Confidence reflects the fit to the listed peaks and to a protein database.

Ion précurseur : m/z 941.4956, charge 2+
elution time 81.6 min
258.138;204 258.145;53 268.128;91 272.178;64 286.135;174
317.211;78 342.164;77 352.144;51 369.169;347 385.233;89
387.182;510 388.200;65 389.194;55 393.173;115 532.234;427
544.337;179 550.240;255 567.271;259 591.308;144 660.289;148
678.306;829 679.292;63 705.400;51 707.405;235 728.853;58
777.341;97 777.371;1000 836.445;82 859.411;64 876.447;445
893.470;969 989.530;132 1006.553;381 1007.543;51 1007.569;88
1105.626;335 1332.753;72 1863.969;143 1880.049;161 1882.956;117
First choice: [+57.0215]-DLTYQVVLGEYNLAVK, favoured
Peaks accounted for:
ion	m/z
a2	258.145
b2-H2O	268.128
b2	286.135
b3	387.182
internal TYQ	393.173
b4-H2O	532.234
y5	544.337
b4	550.240
b5-H2O	660.289
b5	678.306
y6	707.405
b6	777.371
y7	836.445
b7-NH3	859.411
b7	876.447
y8	893.470
b8	989.530
y9	1006.553
y10	1105.626
y12	1332.753

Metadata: The protease used was trypsin.